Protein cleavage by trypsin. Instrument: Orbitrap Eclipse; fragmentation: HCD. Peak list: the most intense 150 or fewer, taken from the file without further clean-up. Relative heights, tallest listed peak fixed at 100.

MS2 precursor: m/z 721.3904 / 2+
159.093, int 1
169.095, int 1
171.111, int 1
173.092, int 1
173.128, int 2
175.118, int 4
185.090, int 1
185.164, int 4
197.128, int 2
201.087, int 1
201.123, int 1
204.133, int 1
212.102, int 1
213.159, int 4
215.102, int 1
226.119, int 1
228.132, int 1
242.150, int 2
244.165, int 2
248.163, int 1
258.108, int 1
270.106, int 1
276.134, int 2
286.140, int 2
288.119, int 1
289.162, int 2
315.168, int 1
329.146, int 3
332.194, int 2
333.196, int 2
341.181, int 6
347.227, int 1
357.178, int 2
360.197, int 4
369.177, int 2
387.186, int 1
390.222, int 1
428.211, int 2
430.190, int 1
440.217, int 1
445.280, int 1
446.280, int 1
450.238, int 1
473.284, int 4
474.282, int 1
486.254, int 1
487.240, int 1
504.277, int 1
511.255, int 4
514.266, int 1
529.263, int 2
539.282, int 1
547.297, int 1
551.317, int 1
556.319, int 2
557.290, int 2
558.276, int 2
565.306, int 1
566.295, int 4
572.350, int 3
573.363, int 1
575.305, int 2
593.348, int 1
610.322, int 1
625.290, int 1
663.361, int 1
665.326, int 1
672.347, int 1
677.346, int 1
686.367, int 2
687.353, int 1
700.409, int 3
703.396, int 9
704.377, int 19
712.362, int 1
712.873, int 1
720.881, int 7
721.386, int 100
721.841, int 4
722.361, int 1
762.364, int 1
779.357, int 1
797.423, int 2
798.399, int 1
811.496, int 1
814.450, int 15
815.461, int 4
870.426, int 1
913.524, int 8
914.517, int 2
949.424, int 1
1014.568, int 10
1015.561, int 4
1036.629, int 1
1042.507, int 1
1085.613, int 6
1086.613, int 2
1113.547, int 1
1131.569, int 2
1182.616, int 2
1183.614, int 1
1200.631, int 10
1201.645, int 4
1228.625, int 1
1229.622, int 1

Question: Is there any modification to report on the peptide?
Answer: No modification to report.

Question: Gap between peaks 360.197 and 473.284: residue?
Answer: The step is 113.087; leucine or isoleucine (L/I) has residue mass 113.084 and matches it.

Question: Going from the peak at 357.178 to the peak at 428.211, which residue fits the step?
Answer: Between the peaks lies a gap of 71.033, matching alanine (A), for which the residue mass is 71.037.

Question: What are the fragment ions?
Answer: 175.118: y1 +R, 289.162: y2 +N, 360.197: y3 +A, 473.284: y4 +L, 572.350: y5 +V, 700.409: y6 +Q, 814.450: y7 +N, 913.524: y8 +V, 1014.568: y9 +T, 1085.613: y10 +A, 1200.631: y11 +D, 242.150: b3 +AAV, 357.178: b4 +D, 428.211: b5 +A, 529.263: b6 +T, 870.426: b9 +VNQ, 797.423: y7-NH3, 1182.616: y11-H2O, 511.255: b6-H2O, 610.322: b7-H2O, 721.386: p²⁺, 270.106: internal-DAT-H2O, 286.140: internal-AVD, 288.119: internal-DAT, 315.168: internal-TVN, 387.186: internal-VDAT, 474.282: y4 13C, 1086.613: y10 13C, 1183.614: y11-H2O 13C

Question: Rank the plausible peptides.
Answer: {"AAVDATVNQVLANR": 0.99}

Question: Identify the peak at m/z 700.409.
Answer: It is y6 at m/z 700.409: the last 6 residues (QVLANR), charge 1+.

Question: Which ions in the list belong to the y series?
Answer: y1, y2, y3, y4, y5, y6, y7, y8, y9, y10 and y11.

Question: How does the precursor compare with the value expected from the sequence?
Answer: Taking 721.3915 as the calculated m/z, the error equals -1.6 ppm.